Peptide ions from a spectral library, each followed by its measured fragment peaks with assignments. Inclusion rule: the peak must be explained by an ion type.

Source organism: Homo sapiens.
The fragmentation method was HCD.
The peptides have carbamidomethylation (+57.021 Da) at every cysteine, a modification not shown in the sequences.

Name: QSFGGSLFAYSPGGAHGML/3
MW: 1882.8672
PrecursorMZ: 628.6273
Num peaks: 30
110.071 10 imm H
120.081 93 imm F
136.075 100 imm Y
195.088 8 internal HG
198.087 5 b2-H2O
207.112 12 internal SF-CO
223.107 8 internal YS-CO
235.105 5 internal SF
251.102 10 internal YS
283.141 5 internal PGGA
323.145 8 internal GGAH
370.181 30 y8++
420.198 18 internal PGGAH
439.211 5 y4-H2O
457.222 21 y4
460.179 6 b5-NH3
477.219 15 internal PGGAHG
546.231 10 b6-H2O
564.240 6 b6
585.278 8 y6
642.297 35 y7
659.312 21 b7-H2O
677.325 16 b7
739.354 64 y8
806.381 16 b8-H2O
824.389 5 b8
826.384 15 y9
877.420 16 b9-H2O
895.435 5 b9
989.457 5 y10
Probability: 0.99

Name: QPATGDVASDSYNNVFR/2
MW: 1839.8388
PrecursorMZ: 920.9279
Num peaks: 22
145.097 29 internal AT-CO
173.092 13 internal AT
175.119 16 y1
208.108 84 b2-H2O
209.093 12 b2-NH3
274.104 35 internal TGD
279.146 9 b3-H2O
280.129 13 b3-NH3
345.139 8 internal ATGD
381.178 26 b4-NH3
475.227 8 internal NNVF
552.241 8 b6-H2O
553.227 29 b6-NH3
899.440 65 y7
911.924 79 parent-H2O++
1014.460 12 y8
1101.503 47 y9
1172.533 100 y10
1271.593 30 y11
1443.641 28 y13
1544.687 27 y14
1615.721 25 y15
Probability: 0.99

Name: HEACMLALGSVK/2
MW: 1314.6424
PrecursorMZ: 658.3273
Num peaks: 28
104.053 6 imm M
110.072 100 imm H
129.102 21 y1-H2O
130.086 20 y1-NH3
147.113 41 y1
239.114 32 a2
246.181 15 y2
249.098 19 b2-H2O
267.109 67 b2
292.079 8 internal CM
320.135 13 b3-H2O
338.145 7 b3
390.234 22 y4
407.171 9 b7++
503.318 12 y5
574.353 12 y6
629.216 7 b5
649.323 9 parent-H2O++
687.443 6 y7
742.297 10 b6
813.338 21 b7
818.480 6 y8
926.413 7 b8
978.509 10 y9
1049.548 48 y10
1052.464 7 b10-H2O
1070.473 6 b10
1178.590 22 y11
Probability: 0.99